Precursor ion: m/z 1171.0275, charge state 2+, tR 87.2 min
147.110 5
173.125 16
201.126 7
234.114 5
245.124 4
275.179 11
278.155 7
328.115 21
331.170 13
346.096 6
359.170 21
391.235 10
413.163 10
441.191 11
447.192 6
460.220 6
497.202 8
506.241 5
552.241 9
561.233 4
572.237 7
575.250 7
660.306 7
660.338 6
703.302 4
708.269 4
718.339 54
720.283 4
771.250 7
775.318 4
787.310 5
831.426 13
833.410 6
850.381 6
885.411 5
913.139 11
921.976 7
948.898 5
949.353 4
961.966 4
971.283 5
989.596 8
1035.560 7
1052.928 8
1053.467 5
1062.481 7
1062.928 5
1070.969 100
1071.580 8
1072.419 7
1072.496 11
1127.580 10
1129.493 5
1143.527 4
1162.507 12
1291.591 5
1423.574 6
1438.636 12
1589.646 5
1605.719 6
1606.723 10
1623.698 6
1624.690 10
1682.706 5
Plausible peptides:
  TVPFNTDQFDESEIPDDIMK, probability 90%
PTMs: none | Calculated mass: 2340.0468 Da | Precursor mass error: -2.7 ppm | Intensity explained: 52% | Bonds covered: 9 of 19 | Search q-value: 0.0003 | From protein: ABC-type iron(III) transport system,substrate-binding protein (sfuA, I3R5I9) | Position in protein: 182-201 | Measured neutral mass: 2340.040 Da
Fragment ions:
201.126	b2
278.155	y2
328.115	int. PDD
359.170	int. PFN
391.235	y3
460.220	int. PFNT
572.237	int. PDDIM
660.338	b6
703.302	int. PFNTDQ
718.339	y6
831.426	y7
885.411	b8-H2O
948.898	y16²⁺
1070.969	y18²⁺
1162.507	parent-NH3²⁺
1291.591	y11
1438.636	y12
1605.719	b14-H2O
1606.723	b14-NH3
1623.698	b14
1624.690	b14 iso1

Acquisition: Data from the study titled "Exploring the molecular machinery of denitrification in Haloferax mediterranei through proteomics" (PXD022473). Material from Haloferax mediterranei ATCC 33500 was analysed. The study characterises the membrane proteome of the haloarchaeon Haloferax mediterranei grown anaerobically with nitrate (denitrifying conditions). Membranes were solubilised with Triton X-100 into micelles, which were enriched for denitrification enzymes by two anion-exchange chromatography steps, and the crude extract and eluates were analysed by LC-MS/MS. Experimental condition: strain: R-4 (ATCC 33500); material: membrane fraction (detergent micelles); genotype: wild type; treatment: anaerobic with 50 mM nitrate (denitrifying); time: 6 days anaerobic incubation; medium: 20% salt water with 0.5% yeast extract; extract: Triton X-100 solubilised membrane proteins; method: reversed-phase peptide LC, positive ESI QTOF, Auto MS/MS. The protease here was trypsin. The fragments were produced by CID.